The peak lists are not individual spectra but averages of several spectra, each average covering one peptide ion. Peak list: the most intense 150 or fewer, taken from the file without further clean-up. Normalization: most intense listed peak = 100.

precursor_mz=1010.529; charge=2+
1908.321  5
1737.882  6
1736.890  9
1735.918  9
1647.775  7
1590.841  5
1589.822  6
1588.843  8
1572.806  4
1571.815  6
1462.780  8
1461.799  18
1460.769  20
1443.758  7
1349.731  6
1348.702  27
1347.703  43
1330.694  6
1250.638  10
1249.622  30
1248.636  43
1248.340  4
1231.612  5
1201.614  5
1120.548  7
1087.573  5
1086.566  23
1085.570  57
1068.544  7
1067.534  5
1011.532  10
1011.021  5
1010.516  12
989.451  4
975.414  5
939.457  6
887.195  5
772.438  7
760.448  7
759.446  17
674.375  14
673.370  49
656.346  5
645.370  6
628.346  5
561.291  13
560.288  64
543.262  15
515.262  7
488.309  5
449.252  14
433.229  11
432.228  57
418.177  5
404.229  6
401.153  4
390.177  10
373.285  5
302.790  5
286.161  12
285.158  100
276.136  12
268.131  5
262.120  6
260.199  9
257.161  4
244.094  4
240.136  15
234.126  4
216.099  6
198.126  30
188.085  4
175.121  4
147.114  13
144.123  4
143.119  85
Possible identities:
#1 [+57.0215]-LNFQIVYPNDRDDLLK (firm)
Modified residues: carbamidomethylation on the N-terminus
Calculated mass: 2019.0425 Da
Organism: Escherichia coli
Order taken from the database: L1-N2, P8-D10, R11-D12
Assigned peaks: 147.11 y1 | 260.20 y2 | 373.29 y3 | 488.31 y4 | 759.45 y6 | 1085.57 y9 | 1248.64 y10 | 1347.70 y11 | 1460.77 y12 | 1588.84 y13 | 1735.92 y14 | 285.16 b2 | 432.23 b3 | 560.29 b4 | 673.37 b5 | 772.44 b6 | 1647.78 b13 | 1068.54 y9-17 | 1231.61 y10-17 | 1330.69 y11-17 | 1443.76 y12-17 | 1571.82 y13-17 | 268.13 b2-17 | 543.26 b4-17 | 656.35 b5-17 | 143.12 a1 | 257.16 a2 | 404.23 a3 | 645.37 a5 | 234.13 NF-28 internal | 262.12 NF internal | 276.14 FQ internal | 390.18 NFQ internal | 144.12 a1 13C | 286.16 b2 13C | 433.23 b3 13C | 561.29 b4 13C | 674.38 b5 13C | 760.45 y6 13C | 1086.57 y9 13C | 1087.57 y9 13C2 | 1249.62 y10 13C | 1250.64 y10 13C2 | 1348.70 y11 13C | 1572.81 y13-17 13C | 1589.82 y13 13C | 1590.84 y13 13C2

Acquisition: The sample originates from Escherichia coli. Fragmentation was done with HCD.